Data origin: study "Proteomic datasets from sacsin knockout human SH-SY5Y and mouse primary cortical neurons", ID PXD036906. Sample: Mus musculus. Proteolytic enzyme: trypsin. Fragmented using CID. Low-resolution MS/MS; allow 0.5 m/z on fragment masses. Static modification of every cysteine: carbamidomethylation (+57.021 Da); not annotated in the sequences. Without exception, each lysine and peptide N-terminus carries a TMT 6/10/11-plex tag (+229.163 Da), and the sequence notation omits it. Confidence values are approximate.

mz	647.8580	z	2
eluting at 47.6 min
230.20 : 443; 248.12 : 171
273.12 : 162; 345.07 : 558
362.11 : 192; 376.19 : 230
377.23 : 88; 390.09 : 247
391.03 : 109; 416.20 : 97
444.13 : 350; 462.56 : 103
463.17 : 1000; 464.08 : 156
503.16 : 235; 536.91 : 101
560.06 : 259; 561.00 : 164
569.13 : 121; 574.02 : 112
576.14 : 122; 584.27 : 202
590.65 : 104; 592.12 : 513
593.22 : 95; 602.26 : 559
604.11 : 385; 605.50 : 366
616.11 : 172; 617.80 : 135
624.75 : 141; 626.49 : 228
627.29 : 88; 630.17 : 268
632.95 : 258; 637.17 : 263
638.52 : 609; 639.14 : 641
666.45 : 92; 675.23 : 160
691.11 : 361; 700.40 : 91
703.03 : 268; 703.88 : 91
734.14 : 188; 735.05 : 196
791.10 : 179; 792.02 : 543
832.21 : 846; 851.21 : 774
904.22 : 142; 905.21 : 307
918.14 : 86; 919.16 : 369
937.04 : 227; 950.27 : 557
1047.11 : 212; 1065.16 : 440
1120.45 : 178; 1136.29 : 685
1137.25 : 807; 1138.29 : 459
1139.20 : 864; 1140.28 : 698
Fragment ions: b1 at 345.07, y1 at 376.19, a2 at 416.20, b2 at 444.13, y2 at 463.17, y2 M+1 at 464.08, a3 at 576.14, y3 at 592.12, y3 M+1 at 593.22, b3 at 604.11, p-18(2+) at 638.52, y4 at 691.11, b4 at 703.03, b4 M+1 at 703.88, b5 at 832.21, y5 at 851.21, b6 at 919.16, y6 at 950.27
Putative peptide: DVCVESK 0.99
Formula: C49[13C]8H97N11[15N]2O18S | Theoretical neutral mass: 1293.7004 Da | Error: +0.8 ppm | Explained intensity: 37% | Bonds covered: 6 of 6 | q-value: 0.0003 | Protein match: 480-kDa ankyrinG (Ank3, W6PPR4) | Position in protein: 1964-1970 | Observed mass: 1293.701 Da | Stretches of unproven order: none